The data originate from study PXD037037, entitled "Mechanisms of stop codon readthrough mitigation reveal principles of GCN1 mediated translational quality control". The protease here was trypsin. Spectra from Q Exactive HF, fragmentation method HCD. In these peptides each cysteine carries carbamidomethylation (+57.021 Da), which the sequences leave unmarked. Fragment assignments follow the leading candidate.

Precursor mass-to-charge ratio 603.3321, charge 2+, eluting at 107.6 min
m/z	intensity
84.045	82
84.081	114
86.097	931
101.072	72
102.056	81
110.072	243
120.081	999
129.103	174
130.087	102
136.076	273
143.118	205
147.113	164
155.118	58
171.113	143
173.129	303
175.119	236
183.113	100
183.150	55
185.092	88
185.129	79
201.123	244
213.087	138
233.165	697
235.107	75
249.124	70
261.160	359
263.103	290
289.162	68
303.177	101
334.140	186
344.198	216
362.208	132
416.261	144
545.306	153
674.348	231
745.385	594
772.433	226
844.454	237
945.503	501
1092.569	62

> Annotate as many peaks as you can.
y1 (175.119) | y3 (303.177) | y4 (416.261) | y5 (545.306) | y6 (674.348) | y7 (745.385) | y8 (844.454) | y9 (945.503) | y10 (1092.569) | b2 (261.160) | b3 (362.208) | b3-H2O (344.198) | a2 (233.165) | internal VA-CO (143.118) | internal VA (171.113) | internal TV-CO (173.129) | internal TV-H2O (183.113) | internal TV (201.123) | internal FT (249.124) | imm E-H2O (84.045) | imm L/I (86.097) | imm E (102.056) | imm F (120.081)

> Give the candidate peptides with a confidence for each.
- LFTVAEEIGAR (near certain, 99%)

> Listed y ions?
y1, y3, y4, y5, y6, y7, y8, y9 and y10.

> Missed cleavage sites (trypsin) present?
None present.

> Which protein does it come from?
Ubiquitin carboxyl-terminal hydrolase 7 (math-33, Q7JKC3, Caenorhabditis elegans), residues 838 to 848.